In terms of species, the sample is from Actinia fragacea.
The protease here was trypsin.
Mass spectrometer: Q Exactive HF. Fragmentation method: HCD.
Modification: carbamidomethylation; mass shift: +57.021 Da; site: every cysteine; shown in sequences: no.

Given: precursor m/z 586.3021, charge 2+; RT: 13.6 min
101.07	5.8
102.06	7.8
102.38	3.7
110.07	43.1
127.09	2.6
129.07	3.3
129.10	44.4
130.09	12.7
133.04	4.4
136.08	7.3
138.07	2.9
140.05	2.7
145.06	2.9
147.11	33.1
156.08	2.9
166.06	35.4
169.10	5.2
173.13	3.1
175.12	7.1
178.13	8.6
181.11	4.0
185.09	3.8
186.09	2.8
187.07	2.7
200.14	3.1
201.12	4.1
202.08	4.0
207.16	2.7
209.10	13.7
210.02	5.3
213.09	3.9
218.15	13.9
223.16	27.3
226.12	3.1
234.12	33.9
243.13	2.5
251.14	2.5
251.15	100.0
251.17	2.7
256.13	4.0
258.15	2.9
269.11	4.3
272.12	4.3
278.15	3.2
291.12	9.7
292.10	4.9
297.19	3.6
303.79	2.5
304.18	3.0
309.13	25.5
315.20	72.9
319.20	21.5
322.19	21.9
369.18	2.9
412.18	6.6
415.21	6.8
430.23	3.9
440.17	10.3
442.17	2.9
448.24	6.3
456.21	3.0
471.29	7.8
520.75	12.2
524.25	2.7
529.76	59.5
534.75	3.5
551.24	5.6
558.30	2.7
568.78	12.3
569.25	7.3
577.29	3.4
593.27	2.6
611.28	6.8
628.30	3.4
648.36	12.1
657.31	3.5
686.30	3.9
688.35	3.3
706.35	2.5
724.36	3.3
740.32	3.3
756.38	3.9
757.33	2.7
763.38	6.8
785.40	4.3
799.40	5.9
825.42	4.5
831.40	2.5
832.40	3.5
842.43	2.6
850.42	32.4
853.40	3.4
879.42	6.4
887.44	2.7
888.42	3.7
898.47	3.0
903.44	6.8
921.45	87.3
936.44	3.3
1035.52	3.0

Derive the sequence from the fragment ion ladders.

For the precursor at m/z 586.3021 in charge state 2+, the neutral mass is 1170.590 Da.

y ions in order from the C-terminus, measured from water plus a proton (19.018):
y1 147.11: +128.09 = K
y2 218.15: +71.04 = A
y3 319.20: +101.05 = T
y4 448.24: +129.04 = E
y6 648.36: +200.12 = a gap consistent with L/I + S, or T + V
y7 763.38: +115.02 = D
y8 850.42: +87.04 = S
y9 921.45: +71.03 = A
Intact peptide (MH+) less the final y ion: 250.15 = a gap consistent with H + L/I

b ladder from the N-terminus, baseline proton = 1.007:
b2 251.15: +250.14 = a gap consistent with H + L/I
b3 322.19: +71.04 = A
b5 524.25: +202.06 = a gap consistent with A + M, or D + S
b6 611.28: +87.03 = S
b7 724.36: +113.08 = L/I
b8 853.40: +129.04 = E
Whole peptide (MH+, less water) minus the last b ion: 300.19 = unidentified residues

Result: <250.14>ASDSLETAK, incomplete where a mass is shown. I and L are not distinguished.

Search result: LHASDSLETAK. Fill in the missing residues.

LH accounts for the 250.14 gap (calc. 250.143).
Calculated mass 1170.588 Da; observed 1170.590 Da.

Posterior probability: 99%
Peak labels: 147.11 is y1, 218.15 is y2, 319.20 is y3, 448.24 is y4, 648.36 is y6, 763.38 is y7, 850.42 is y8, 921.45 is y9, 529.76 is y10 2+, 251.15 is b2, 322.19 is b3, 524.25 is b5, 611.28 is b6, 724.36 is b7, 853.40 is b8, 129.10 is y1-H2O, 130.09 is y1-NH3, 200.14 is y2-H2O, 201.12 is y2-NH3, 430.23 is y4-H2O, 832.40 is y8-H2O, 903.44 is y9-H2O, 520.75 is y10-H2O 2+, 304.18 is b3-H2O, 593.27 is b6-H2O, 706.35 is b7-H2O, 936.44 is b9-H2O, 223.16 is a2, 181.11 is int HA-CO, 209.10 is int HA, 243.13 is int LE, 102.06 is imm(E), 110.07 is imm(H)